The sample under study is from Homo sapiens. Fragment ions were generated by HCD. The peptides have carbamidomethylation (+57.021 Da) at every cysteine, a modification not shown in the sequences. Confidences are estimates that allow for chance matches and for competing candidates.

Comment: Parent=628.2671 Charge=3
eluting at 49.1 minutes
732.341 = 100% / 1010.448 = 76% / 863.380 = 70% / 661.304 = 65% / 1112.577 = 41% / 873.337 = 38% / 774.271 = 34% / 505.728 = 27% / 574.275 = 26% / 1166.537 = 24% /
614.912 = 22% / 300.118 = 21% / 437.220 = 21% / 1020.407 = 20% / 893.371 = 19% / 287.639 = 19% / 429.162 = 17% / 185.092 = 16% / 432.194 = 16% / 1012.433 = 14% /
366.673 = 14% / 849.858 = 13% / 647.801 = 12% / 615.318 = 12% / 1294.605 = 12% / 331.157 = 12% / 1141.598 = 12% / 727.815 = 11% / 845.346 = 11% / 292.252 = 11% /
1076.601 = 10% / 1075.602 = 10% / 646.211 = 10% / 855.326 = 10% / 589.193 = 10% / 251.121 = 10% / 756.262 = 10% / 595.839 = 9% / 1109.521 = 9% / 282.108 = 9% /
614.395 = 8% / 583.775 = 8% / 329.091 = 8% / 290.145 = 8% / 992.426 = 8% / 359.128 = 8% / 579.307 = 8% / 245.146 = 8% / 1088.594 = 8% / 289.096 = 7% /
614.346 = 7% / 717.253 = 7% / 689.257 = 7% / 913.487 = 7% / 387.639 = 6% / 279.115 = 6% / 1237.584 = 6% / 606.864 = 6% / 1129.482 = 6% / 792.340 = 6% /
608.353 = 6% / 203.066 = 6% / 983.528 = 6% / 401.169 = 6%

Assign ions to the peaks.
185.092 (b2), 203.066 (int(SD)), 251.121 (int(FM-CO)), 279.115 (int(FM)), 282.108 (b3-H2O), 287.639 (y4++), 289.096 (int(CGA)), 290.145 (y2), 300.118 (b3), 331.157 (y5++), 366.673 (y6++), 401.169 (a4), 429.162 (b4), 432.194 (y7++), 437.220 (y3), 505.728 (y8++), 574.275 (y4), 583.775 (y10++), 589.193 (b5), 646.211 (b6), 647.801 (y12++), 661.304 (y5), 689.257 (a7), 717.253 (b7), 727.815 (y13++), 732.341 (y6), 756.262 (b8-H2O), 774.271 (b8), 792.340 (y14++), 845.346 (a9), 849.858 (y15++), 855.326 (b9-H2O), 863.380 (y7), 873.337 (b9), 893.371 (y16++), 992.426 (y8-H2O), 1010.448 (y8), 1020.407 (b10), 1109.521 (y9), 1166.537 (y10), 1237.584 (y11), 1294.605 (y12)

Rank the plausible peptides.
PSDECGAGVFMASHFDR
Estimated confidence: 99%
Alternatives: none found

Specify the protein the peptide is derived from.
Ubiquitin-ribosomal protein eS31 fusion protein (RPS27A, P62979), residues 122 to 138.

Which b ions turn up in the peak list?
b2, b3, b4, b5, b6, b7, b8, b9 and b10.